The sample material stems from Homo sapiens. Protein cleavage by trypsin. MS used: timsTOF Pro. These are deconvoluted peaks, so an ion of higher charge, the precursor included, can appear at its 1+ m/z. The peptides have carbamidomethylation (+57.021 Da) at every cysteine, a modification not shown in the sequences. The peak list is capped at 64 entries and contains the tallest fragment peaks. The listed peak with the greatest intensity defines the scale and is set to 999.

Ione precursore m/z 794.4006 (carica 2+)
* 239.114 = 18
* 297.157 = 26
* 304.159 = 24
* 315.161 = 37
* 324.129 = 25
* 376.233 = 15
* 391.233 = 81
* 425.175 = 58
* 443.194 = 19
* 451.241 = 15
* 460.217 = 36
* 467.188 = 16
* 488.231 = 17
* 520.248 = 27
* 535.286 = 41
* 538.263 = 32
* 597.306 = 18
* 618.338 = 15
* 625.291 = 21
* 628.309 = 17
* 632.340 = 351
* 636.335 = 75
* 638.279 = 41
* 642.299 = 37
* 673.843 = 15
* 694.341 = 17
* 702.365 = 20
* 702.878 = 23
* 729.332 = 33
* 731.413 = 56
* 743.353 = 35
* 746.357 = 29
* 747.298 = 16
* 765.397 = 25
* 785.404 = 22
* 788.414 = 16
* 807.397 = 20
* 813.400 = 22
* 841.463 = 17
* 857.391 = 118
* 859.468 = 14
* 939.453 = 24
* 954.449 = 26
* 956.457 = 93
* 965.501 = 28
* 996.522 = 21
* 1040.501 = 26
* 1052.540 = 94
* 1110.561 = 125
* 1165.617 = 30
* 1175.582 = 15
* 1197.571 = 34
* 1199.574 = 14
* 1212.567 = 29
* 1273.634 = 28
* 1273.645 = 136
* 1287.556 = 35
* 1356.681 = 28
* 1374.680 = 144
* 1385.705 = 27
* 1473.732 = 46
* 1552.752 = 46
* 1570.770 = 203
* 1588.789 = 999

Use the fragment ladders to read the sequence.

Precursor m/z 794.4006 at 2+ works out to 1586.787 Da neutral mass.

y series read C-terminus first; origin at water plus a proton (19.018):
y? 391.233: +372.215 = residues left unassigned
y? 535.286: +144.053 = maybe G + S; order not shown
y? 632.340: +97.054 = P
y? 731.413: +99.073 = V
y? 859.468: +128.055 = Q
y? 996.522: +137.054 = H
y? 1110.561: +114.039 = maybe N, or G + G
y? 1273.634: +163.073 = Y
y? 1374.680: +101.046 = T
y? 1473.732: +99.052 = V
Between the last y ion and the whole peptide (MH+): 114.06 = N

b ions in order from the N-terminus, measured from a proton (1.007):
b? 315.161: +314.154 = maybe Q + W; order not shown
b? 729.332: +414.171 = residues left unassigned
b? 857.391: +128.059 = Q
b? 956.457: +99.066 = V
b? 1197.571: +241.114 = residues left unassigned
From the last b ion to the whole peptide (MH+ - H2O): 372.21 = residues left unassigned

What the steps support is NVTY<114.039>HQVP<144.053><372.215>; they leave the rest open.

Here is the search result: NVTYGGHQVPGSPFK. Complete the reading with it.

The gap of 114.039 is GG, calculated 114.043.
The gap of 144.053 is GS, calculated 144.053.
The gap of 372.215 is PFK, calculated 372.216.
The peptide's calculated mass is 1586.784 Da.

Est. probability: 0.99
Interpreted peaks: 297.157 = b3-H2O, 315.161 = b3, 391.233 = y3, 460.217 = b4-H2O, 535.286 = y5, 628.309 = y12-H2O++, 632.340 = y6, 729.332 = b7, 731.413 = y7, 785.404 = p-H2O++, 841.463 = y8-H2O, 857.391 = b8, 859.468 = y8, 956.457 = b9, 996.522 = y9, 1110.561 = y11, 1197.571 = b12, 1273.634 = y12, 1356.681 = y13-H2O, 1374.680 = y13, 1473.732 = y14